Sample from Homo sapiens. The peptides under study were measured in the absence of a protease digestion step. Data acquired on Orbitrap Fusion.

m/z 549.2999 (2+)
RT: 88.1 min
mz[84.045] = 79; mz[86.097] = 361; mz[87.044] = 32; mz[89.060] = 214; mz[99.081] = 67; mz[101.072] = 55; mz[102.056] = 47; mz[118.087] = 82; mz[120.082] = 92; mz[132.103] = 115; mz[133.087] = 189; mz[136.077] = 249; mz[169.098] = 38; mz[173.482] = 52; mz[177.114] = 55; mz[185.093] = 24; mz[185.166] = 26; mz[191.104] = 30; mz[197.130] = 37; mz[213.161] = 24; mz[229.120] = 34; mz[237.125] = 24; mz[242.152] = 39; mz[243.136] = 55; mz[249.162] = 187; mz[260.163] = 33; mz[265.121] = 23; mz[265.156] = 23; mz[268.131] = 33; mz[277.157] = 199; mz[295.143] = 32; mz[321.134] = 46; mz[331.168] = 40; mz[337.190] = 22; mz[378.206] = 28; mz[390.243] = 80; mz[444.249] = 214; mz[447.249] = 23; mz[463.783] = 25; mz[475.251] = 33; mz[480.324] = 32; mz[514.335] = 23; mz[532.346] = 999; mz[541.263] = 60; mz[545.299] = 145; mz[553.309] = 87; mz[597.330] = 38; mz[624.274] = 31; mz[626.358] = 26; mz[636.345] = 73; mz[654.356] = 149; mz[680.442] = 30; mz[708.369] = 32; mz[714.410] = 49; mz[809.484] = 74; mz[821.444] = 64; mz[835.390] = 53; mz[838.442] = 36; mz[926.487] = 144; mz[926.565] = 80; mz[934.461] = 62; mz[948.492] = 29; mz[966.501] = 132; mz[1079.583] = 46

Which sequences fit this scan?
- YLLYTPSQI (confidence 0.99)

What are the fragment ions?
84.05 (imm(Q-17)), 86.10 (imm(L/I)), 101.07 (imm(Q)), 132.10 (y1), 136.08 (imm(Y)), 185.09 (int PS), 237.13 (int YT-28), 242.15 (y2-18), 243.14 (y2-17), 249.16 (a2), 260.16 (y2), 265.12 (int YT), 277.16 (b2), 378.21 (int LYT), 390.24 (b3), 444.25 (y4), 545.30 (y5), 553.31 (b4), 626.36 (a5), 636.35 (b5-18), 654.36 (b5), 708.37 (y6), 821.44 (y7), 838.44 (b7), 948.49 (b8-18), 966.50 (b8)

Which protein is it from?
Cyclin-H (CCNH, P51946), residues 204 to 212.

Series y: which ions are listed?
y1, y2, y4, y5, y6 and y7.

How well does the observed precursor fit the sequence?
By calculation the m/z is 549.2975, which means an error of +4.4 ppm.